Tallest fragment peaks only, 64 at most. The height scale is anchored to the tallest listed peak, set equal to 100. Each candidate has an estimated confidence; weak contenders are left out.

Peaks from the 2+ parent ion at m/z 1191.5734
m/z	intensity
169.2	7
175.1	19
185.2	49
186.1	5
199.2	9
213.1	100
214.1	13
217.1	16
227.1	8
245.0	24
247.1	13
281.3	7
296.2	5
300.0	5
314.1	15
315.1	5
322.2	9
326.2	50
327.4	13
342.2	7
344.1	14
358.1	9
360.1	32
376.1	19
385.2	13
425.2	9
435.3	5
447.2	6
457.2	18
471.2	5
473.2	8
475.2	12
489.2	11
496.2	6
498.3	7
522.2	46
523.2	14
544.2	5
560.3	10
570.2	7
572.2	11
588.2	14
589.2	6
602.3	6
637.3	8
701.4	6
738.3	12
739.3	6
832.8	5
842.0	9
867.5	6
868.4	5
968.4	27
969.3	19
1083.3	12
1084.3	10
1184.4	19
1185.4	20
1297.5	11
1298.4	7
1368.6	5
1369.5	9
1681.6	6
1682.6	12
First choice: VIIMDEPTDALTDTETDSLFR (prob. 0.99)
Chemical formula: C102H164N24O39S
Theoretical neutral mass: 2381.1308 Da
Matched intensity: 54%
Bonds covered: 17 of 20
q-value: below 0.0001
Residues the ladder does not order: V1-I2, P7-D9
Ions assigned: 175.1 is y1; 185.2 is a2; 213.1 is b2; 322.2 is y2; 326.2 is b3; 435.3 is y3; 457.2 is b4; 522.2 is y4; 523.2 is y4 isotope; 544.2 is a5; 572.2 is b5; 637.3 is y5; 701.4 is b6; 738.3 is y6; 739.3 is y6 isotope; 867.5 is y7; 968.4 is y8; 969.3 is y8 isotope; 1083.3 is y9; 1084.3 is y9 isotope; 1184.4 is y10; 1297.5 is y11; 1298.4 is y11 isotope; 1368.6 is y12; 1681.6 is y15

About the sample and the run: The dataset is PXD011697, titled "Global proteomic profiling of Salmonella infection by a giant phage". Material from Salmonella phage SPN3US was analysed. The sample: material: cells; medium: M9CA medium with glucose. Digestion: trypsin. Measured on Orbitrap Fusion Lumos. The fragment scans are low resolution (about ±0.5 m/z).